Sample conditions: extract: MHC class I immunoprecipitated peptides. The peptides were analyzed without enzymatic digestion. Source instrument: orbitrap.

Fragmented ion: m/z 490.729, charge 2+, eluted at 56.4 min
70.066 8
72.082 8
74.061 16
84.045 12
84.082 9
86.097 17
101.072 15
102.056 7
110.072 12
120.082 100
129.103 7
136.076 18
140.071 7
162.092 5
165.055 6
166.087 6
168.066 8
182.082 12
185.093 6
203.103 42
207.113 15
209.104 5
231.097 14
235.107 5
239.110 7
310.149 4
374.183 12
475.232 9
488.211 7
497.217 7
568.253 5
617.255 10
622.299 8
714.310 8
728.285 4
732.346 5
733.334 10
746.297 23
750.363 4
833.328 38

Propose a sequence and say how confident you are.
TEQFTHAF - very strong

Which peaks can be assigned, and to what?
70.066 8 unknown
72.082 8 unknown
74.061 16 a1
84.045 12 imm E-H2O
84.082 9 unknown
86.097 17 unknown
101.072 15 imm Q
102.056 7 imm E
110.072 12 imm H
120.082 100 imm F
129.103 7 unknown
136.076 18 unknown
140.071 7 unknown
162.092 5 unknown
165.055 6 unknown
166.087 6 y1
168.066 8 unknown
182.082 12 unknown
185.093 6 unknown
203.103 42 a2
207.113 15 unknown
209.104 5 internal HA
231.097 14 b2
235.107 5 unknown
239.110 7 unknown
310.149 4 internal THA
374.183 12 y3
475.232 9 y4
488.211 7 b4-H2O
497.217 7 unknown
568.253 5 unknown
617.255 10 unknown
622.299 8 y5
714.310 8 unknown
728.285 4 unknown
732.346 5 y6-H2O
733.334 10 y6-NH3
746.297 23 unknown
750.363 4 y6
833.328 38 unknown

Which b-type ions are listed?
b2.

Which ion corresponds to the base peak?
The ion imm F gives the peak at m/z 120.082; it corresponds to the immonium ion of phenylalanine.